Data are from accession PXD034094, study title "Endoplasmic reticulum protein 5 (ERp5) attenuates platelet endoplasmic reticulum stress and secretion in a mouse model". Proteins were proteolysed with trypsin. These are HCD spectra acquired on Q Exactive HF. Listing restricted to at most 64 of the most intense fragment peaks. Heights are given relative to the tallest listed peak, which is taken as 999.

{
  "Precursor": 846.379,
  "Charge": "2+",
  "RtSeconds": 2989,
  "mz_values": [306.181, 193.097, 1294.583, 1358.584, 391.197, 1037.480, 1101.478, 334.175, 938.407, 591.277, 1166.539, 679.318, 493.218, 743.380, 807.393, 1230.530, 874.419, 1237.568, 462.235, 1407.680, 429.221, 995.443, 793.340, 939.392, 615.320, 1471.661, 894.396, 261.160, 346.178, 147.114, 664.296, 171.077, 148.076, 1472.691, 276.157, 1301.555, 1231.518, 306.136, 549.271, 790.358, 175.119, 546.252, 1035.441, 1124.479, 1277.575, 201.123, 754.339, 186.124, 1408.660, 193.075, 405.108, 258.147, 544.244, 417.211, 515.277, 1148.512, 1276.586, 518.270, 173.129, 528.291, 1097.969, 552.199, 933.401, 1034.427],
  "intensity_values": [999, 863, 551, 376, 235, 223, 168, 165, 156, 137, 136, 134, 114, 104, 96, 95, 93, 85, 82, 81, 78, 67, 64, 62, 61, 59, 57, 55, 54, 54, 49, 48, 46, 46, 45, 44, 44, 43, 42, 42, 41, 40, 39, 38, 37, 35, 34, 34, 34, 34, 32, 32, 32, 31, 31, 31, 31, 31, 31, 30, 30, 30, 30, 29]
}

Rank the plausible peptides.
{"(+57.02)-YLGAEYMQSVGNM(+15.99)R": "85%"}

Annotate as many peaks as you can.
  175.12 y1
  193.10 a1
  306.18 a2
  334.18 b2
  391.20 b3
  429.22 y4-CH4SO
  462.24 b4
  493.22 y4
  528.29 y5-CH4SO
  591.28 b5
  615.32 y6-CH4SO
  679.32 y6
  743.38 y7-CH4SO
  754.34 b6
  790.36 y7-NH3
  874.42 y8-CH4SO
  938.41 y8
  1037.48 y9-CH4SO
  1101.48 y9
  1230.53 y10
  1237.57 y11-CH4SO
  1294.58 y12-CH4SO
  1301.56 y11
  1358.58 y12
  1471.66 y13